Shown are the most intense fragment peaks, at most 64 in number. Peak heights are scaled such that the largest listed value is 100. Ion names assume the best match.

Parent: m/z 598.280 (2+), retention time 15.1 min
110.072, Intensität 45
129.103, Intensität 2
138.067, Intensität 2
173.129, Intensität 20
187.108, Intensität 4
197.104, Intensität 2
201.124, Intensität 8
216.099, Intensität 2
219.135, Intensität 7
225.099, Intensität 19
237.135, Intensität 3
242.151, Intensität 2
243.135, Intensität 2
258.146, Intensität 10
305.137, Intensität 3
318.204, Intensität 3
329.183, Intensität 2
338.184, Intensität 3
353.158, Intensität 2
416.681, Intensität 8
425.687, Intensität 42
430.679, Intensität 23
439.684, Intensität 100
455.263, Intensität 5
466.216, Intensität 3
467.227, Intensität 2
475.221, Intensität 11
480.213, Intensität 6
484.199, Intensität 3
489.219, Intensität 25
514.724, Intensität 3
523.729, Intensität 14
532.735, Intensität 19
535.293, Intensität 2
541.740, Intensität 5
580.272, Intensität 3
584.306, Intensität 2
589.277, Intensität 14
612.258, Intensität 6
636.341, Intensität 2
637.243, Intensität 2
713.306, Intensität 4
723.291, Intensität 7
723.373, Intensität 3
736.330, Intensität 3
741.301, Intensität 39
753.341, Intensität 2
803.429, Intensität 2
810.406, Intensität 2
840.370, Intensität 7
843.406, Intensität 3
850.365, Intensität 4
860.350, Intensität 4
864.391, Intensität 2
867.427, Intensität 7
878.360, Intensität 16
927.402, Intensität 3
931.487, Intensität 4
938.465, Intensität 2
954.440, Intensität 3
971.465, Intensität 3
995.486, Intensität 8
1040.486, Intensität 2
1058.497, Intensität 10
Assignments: y2 +SL (219.135), y3 +V (318.204), y4 +H (455.263), y5 +E (584.306), y7 +MQ (843.406), y8 +Q (971.465), y9 +S (1058.497), b2 +HS (225.099), b3 +Q (353.158), b4 +M (484.199), b5 +Q (612.258), b6 +E (741.301), b7 +H (878.360), b7++ (439.684), b8++ +V (489.219), b9++ +S (532.735), y2-H2O (201.124), y8-NH3 (954.440), y9-H2O (1040.486), b6-H2O (723.291), b7-H2O (860.350), b7-H2O++ (430.679), b8-H2O++ (480.213), b9-H2O++ (523.729), a2 (197.104), a6 (713.306), a7 (850.365), precursor-H2O++ (589.277), int VS (187.108), int SQ (216.099), int HV (237.135), immonium H (110.072)
Sequences that fit:
1. HSQMQEHVSL (almost certain, 99%)
Modifications: none | Calculated monoisotopic mass: 1194.5452 Da | Explained intensity: 71% | Bonds covered: 9 of 9 | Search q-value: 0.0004 | Protein: Collagen alpha-1(VI) chain (COL6A1, P12109) | Species: Homo sapiens | Neutral mass: 1194.545 Da | Specificity: one end was not made by the enzyme

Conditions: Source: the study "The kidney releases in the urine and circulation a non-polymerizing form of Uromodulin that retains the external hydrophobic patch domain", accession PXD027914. This one is from Homo sapiens. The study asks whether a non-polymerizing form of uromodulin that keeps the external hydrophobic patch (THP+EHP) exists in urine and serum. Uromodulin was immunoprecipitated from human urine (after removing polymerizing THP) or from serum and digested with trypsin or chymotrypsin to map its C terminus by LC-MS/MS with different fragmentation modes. Recorded for this sample: method: Orbitrap Fusion Lumos, chymotrypsin digest, EThcD. Enzyme: chymotrypsin. Fragmentation mode: HCD.